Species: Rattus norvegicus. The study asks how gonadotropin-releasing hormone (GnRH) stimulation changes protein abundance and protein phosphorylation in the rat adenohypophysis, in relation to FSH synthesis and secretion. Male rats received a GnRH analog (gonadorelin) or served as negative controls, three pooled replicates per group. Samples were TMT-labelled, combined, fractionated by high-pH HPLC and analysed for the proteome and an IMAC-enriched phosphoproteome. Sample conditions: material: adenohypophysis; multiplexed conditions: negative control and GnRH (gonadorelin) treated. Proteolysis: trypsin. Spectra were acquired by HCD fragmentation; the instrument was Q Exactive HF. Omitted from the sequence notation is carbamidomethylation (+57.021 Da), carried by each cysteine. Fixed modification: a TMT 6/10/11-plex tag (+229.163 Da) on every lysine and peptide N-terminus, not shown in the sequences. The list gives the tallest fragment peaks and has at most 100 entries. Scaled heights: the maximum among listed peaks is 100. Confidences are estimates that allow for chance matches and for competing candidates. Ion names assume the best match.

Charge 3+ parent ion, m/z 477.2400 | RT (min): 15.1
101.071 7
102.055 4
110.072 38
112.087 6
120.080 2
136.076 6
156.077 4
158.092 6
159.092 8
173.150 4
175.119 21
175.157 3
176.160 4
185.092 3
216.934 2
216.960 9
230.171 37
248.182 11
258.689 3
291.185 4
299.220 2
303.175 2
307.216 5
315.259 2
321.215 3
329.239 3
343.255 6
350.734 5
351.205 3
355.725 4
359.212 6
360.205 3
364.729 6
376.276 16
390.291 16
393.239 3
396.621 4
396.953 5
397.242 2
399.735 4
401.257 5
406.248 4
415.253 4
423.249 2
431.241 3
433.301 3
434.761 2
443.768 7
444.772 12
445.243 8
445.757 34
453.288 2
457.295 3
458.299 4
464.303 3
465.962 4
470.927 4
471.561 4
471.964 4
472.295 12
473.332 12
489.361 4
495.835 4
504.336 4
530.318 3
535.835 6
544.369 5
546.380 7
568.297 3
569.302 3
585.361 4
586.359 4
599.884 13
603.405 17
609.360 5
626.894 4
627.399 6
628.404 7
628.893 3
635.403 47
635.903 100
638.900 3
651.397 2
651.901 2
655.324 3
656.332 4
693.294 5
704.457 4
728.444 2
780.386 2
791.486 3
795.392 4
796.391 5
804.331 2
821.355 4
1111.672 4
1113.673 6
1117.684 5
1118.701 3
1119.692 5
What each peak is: 175.119 y1, 360.205 y3, 693.294 y5, 821.355 y6, 359.212 b1, 472.295 b2, 609.360 b3, 158.092 y1-NH3, 804.331 y6-NH3, 471.561 precursor-NH3^3, 101.071 imm(Q), 102.055 imm(E), 110.072 imm(H), 112.087 imm(R-NH3), 159.092 imm(W), 230.171 intact tag
Possible sequences:
#1 EIHQDW[+31.9898]ANR (toss-up, 45%)
Neutral mass: 1428.698 Da